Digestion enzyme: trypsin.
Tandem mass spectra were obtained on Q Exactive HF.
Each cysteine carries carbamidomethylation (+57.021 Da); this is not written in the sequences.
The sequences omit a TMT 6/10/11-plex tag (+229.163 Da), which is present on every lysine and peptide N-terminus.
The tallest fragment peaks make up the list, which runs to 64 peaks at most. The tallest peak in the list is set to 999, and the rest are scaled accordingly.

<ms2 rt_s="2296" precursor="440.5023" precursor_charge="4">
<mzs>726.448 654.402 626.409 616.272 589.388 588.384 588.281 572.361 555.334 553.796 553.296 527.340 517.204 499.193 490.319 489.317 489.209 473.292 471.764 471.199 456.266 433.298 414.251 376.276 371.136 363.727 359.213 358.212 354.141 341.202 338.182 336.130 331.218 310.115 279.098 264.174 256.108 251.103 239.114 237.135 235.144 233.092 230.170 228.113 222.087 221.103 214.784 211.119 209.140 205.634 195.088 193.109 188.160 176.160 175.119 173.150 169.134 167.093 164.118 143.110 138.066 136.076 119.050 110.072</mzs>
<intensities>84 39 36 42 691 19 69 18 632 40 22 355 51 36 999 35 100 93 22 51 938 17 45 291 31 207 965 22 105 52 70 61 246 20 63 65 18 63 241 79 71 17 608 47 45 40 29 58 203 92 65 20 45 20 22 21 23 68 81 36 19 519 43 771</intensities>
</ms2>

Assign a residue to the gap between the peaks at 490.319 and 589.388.
The residue matching the gap of 99.069 is valine (V), residue mass 99.068.

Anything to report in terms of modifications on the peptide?
No, nothing to report.

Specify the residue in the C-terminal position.
K (lysine).

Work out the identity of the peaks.
ion	m/z
y1 +K	376.28
y2 +N	490.32
y3 +V	589.39
y4 +H	726.45
y4++	363.73
y5++ +T	414.25
y6++ +D	471.76
y7++ +Y	553.30
b1 +E	359.21
b2 +P	456.27
b3 +V	555.33
b4 +V	654.40
y2-NH3	473.29
y3-NH3	572.36
a1	331.22
a3	527.34
a4	626.41
internal HV-CO	209.14
internal TH-CO	211.12
internal TH-H2O	221.10
internal HV	237.14
internal TH	239.11
internal YD-CO	251.10
internal YD	279.10
internal DTH-H2O	336.13
internal THV	338.18
internal DTH	354.14
internal YDTH	517.20
immonium H	110.07
immonium Y	136.08
whole tag	230.17

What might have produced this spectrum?
EPVVYDTHVNK
Reliability: very strong, 99%